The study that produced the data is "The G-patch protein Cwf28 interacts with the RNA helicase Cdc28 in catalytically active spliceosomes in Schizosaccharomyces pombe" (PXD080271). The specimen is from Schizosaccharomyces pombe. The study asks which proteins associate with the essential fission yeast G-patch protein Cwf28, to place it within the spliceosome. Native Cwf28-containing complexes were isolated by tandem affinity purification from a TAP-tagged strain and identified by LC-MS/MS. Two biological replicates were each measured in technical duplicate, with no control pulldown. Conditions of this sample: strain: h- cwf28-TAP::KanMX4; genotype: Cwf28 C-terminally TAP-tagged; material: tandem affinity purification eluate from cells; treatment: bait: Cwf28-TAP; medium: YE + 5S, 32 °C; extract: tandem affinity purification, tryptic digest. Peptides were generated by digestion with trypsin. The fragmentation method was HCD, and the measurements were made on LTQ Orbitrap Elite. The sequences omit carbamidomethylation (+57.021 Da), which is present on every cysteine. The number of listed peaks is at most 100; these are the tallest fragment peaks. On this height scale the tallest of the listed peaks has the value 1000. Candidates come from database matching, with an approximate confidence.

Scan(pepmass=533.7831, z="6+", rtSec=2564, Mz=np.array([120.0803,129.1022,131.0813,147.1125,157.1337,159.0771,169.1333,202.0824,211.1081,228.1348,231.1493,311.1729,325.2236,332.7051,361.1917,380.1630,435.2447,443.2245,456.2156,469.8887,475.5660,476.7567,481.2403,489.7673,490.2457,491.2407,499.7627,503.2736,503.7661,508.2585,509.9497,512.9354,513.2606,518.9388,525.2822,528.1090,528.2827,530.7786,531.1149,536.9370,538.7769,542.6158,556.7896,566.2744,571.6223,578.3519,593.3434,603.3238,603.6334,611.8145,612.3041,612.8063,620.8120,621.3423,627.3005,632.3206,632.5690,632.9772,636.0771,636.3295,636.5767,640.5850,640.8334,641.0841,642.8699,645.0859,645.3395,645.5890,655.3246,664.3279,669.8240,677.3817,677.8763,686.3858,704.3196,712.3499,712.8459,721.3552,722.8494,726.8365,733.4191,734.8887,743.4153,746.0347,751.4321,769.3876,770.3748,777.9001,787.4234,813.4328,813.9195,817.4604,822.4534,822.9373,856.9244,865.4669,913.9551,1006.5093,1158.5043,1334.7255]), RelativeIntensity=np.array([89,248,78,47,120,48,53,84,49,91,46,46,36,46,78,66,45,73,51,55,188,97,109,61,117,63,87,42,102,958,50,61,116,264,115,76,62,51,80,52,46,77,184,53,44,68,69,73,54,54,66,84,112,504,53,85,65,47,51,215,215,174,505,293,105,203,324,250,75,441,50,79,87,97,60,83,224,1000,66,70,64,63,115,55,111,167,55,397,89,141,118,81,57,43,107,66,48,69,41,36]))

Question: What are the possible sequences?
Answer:
* KTMFLPVKPLESNSALNSQNEHTEVQKK [very high, 99%]

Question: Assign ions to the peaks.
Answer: F immonium = 120.0803; y1-H2O = 129.1022; int. SA-CO = 131.0813; y1 = 147.1125; int. SA = 159.0771; int. SN = 202.0824; int. LN = 228.1348; b5^2 = 311.1729; int. PVK = 325.2236; b3 = 361.1917; int. TMF = 380.1630; y7^2 = 435.2447; y11^3 = 443.2245; y12^3 = 481.2403; b4-H2O = 490.2457; b4-NH3 = 491.2407; y8^2 = 499.7627; b4 = 508.2585; y13^3 = 518.9388; precursor-H2O^6 = 530.7786; y14^3 = 542.6158; y9^2 = 556.7896; y15^3 = 571.6223; b10^2 = 578.3519; a5 = 593.3434; b5-H2O = 603.3238; y10-H2O^2 = 611.8145; y10-NH3^2 = 612.3041; y10-NH3^2 M+1 = 612.8063; y10^2 = 620.8120; b5 = 621.3423; b11^2 = 642.8699; y11-H2O^2 = 655.3246; y11^2 = 664.3279; b12-H2O^2 = 677.3817; b12-NH3^2 = 677.8763; b12^2 = 686.3858; y12-H2O^2 = 712.3499; y12-NH3^2 = 712.8459; y12^2 = 721.3552; b13-NH3^2 = 734.8887; b13^2 = 743.4153; y13-NH3^2 = 769.3876; y13^2 = 777.9001; b15-H2O^2 = 813.4328; b15-NH3^2 = 813.9195; b7 = 817.4604; b15^2 = 822.4534; y15^2 = 856.9244; y16^2 = 913.9551

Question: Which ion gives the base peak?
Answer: What appears at m/z 721.3552 is y12^2, namely the last 12 residues (NSQNEHTEVQKK), charge 2+.

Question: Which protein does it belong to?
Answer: Pre-mRNA-splicing factor cwf28 (cwf28, O43031), residues 247 to 274.

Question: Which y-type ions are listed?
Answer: y1, y7, y8, y9, y10, y11, y12, y13, y14, y15 and y16.

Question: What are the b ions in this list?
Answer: b3, b4, b5, b7, b10, b11, b12, b13 and b15.